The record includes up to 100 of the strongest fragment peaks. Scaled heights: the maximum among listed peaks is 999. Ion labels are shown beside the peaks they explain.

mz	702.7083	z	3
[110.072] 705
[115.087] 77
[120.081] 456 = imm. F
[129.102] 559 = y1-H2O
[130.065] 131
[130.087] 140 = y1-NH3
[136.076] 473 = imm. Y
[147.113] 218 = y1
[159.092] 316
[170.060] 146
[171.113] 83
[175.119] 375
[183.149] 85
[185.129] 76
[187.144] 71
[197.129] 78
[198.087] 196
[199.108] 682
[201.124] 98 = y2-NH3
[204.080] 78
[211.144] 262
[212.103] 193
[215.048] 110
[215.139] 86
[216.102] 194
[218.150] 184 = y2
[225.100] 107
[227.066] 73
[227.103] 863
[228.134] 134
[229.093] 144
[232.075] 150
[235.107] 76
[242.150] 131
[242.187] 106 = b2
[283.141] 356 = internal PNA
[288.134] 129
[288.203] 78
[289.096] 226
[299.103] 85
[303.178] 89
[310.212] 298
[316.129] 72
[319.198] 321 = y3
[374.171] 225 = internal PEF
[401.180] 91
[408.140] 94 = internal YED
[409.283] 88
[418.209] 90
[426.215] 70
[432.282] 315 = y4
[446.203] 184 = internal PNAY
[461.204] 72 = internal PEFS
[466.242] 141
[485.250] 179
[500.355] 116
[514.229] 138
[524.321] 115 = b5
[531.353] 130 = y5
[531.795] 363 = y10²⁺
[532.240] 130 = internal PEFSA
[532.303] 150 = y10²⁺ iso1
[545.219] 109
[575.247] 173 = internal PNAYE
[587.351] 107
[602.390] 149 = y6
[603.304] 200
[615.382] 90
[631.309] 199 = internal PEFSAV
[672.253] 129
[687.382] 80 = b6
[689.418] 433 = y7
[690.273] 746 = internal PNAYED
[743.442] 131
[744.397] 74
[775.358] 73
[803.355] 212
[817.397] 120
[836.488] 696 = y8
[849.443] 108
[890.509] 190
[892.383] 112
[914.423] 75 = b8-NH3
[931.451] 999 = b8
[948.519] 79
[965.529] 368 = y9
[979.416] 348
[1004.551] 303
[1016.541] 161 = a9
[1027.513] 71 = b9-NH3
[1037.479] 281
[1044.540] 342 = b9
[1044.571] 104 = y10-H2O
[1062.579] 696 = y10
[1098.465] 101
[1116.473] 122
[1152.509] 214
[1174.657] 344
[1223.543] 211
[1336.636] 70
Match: KLPNAYEDIPEFSAVLTAK
Confidence: 99%
Not ruled out: none found
Formula: C97H152N22O30; Monoisotopic mass: 2105.1045 Da; Error: -0.7 ppm; Matched intensity: 47%; Neutral mass: 2105.103 Da; Residues the ladder does not order: K1-L2, P3-A5, E7-D8

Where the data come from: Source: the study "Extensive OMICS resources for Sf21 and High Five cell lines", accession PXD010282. The study covers Spodoptera frugiperda and Trichoplusia ni. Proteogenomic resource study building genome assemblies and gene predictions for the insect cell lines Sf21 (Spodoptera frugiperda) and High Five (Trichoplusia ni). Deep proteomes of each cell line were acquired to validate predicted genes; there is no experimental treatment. For digestion, trypsin was used. Fragment peaks have been charge-reduced to 1+ wherever their charge could be determined.